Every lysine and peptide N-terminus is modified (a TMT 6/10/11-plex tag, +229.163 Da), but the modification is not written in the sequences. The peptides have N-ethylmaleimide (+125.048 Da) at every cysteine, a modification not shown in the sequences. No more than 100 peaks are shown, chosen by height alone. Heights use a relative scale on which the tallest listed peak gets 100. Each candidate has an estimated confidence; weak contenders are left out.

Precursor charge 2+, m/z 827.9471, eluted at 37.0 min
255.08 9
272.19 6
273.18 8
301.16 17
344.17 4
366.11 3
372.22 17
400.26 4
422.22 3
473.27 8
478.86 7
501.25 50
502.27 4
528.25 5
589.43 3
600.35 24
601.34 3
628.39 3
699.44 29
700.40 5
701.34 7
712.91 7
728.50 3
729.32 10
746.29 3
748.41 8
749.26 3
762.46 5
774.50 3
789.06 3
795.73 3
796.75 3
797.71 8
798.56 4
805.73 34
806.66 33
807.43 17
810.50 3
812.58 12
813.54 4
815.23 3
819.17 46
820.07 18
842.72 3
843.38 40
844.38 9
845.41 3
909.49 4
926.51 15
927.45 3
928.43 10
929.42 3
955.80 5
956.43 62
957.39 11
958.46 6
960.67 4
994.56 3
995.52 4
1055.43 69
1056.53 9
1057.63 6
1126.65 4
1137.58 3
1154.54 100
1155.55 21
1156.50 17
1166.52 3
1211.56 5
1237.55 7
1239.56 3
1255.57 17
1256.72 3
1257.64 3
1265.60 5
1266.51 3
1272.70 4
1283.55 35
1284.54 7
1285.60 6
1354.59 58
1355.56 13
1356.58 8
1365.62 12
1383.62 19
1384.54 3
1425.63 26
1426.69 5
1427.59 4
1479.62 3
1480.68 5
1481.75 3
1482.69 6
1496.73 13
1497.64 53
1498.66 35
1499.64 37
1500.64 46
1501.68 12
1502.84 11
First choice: AAECNIVVTQPR, probability 99%
Calculated monoisotopic mass: 1653.8711 Da
Precursor mass error: +5.1 ppm
Intensity explained: 60%
Backbone bonds with an ion: 10 of 11
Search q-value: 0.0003
Protein match: ATP-dependent RNA helicase A (Dhx9, O70133)
Location: 437-448
Organism: Mus musculus
Measured neutral mass: 1653.880 Da
Fragment ions: [(1154.54, "y9"), (1055.43, "b7"), (956.43, "b6"), (1354.59, "y11"), (501.25, "y4 or b3"), (819.17, "parent-H2O++"), (843.38, "b5"), (1283.55, "y10"), (699.44, "y6"), (600.35, "y5"), (1155.55, "y9 M+1"), (1383.62, "b10"), (301.16, "b1"), (372.22, "b2"), (1255.57, "b9"), (926.51, "y8"), (1355.56, "y11 M+1"), (1365.62, "b10-H2O"), (812.58, "y7"), (957.39, "b6 M+1"), (928.43, "a6"), (729.32, "b4"), (1056.53, "b7 M+1"), (844.38, "b5 M+1"), (255.08, "y2-NH3"), (273.18, "a1"), (473.27, "a3"), (1237.55, "b9-H2O"), (701.34, "a4"), (1284.54, "y10 M+1"), (272.19, "y2"), (700.40, "y6 M+1"), (1480.68, "b11"), (1265.60, "y10-H2O"), (813.54, "y7 M+1"), (400.26, "y3"), (344.17, "a2"), (909.49, "y8-NH3"), (601.34, "y5 M+1"), (927.45, "y8 M+1"), (1256.72, "b9 M+1"), (1384.54, "b10 M+1"), (1481.75, "b11 M+1")]

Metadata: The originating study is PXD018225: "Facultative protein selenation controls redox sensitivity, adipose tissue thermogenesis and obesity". The sample is from Mus musculus. Proteins were cut into peptides with trypsin. Acquisition details: instrument LTQ Orbitrap Velos, fragmentation CID. Fragment masses are of low resolution, good to about 0.5 m/z.